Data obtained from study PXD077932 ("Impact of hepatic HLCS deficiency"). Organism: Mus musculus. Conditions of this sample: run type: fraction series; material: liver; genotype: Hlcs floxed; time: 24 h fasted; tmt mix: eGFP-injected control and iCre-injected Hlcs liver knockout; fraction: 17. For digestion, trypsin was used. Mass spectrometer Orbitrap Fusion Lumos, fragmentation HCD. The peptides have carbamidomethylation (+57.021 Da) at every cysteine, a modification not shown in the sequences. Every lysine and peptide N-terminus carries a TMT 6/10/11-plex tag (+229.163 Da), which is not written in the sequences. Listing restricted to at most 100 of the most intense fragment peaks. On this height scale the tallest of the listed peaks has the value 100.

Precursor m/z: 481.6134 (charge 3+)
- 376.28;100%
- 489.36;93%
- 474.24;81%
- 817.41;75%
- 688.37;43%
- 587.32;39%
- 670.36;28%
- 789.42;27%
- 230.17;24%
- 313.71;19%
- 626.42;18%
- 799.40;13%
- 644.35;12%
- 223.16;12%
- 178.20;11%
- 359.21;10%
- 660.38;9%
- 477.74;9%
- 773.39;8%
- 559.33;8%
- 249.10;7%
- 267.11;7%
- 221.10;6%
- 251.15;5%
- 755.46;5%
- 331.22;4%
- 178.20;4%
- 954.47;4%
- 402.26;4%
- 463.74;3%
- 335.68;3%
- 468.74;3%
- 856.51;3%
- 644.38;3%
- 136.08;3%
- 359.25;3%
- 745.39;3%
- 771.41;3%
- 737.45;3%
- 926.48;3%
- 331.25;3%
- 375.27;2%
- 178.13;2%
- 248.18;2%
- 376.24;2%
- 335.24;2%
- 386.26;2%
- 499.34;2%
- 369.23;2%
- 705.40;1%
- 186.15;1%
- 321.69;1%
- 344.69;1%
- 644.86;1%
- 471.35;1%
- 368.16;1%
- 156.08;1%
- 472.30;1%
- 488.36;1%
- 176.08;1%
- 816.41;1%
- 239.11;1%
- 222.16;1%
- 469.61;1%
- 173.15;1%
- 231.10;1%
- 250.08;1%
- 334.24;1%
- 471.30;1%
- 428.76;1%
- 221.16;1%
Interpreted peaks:
376.28 → y1
489.36 → y2
626.42 → y3
313.71 → y3 2+
755.46 → y4
856.51 → y5
428.76 → y5 2+
359.21 → b1
474.24 → b2
587.32 → b3
688.37 → b4
817.41 → b5
954.47 → b6
477.74 → b6 2+
359.25 → y1-NH3
471.35 → y2-H2O
737.45 → y4-H2O
369.23 → y4-H2O 2+
670.36 → b4-H2O
799.40 → b5-H2O
468.74 → b6-H2O 2+
331.22 → a1
559.33 → a3
660.38 → a4
789.42 → a5
926.48 → a6
223.16 → internal-HI-CO
231.10 → internal-TE
239.11 → internal-EH-CO
249.10 → internal-EH-H2O
251.15 → internal-HI
267.11 → internal-EH
368.16 → internal-TEH
230.17 → tag ion
Suggested sequence: EDLTEHIK
Estimated confidence: 99%
Formula: C58[13C]8H109N13[15N]2O20; Calculated monoisotopic mass: 1441.8182 Da; Matched intensity: 87%; Cleavages seen: 7 of 7; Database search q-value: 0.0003; Source protein: Melanoma inhibitory activity protein 2 (Mia2, Q91ZV0); Organism: Mus musculus; Neutral mass: 1441.818 Da; Stretches of unproven order: none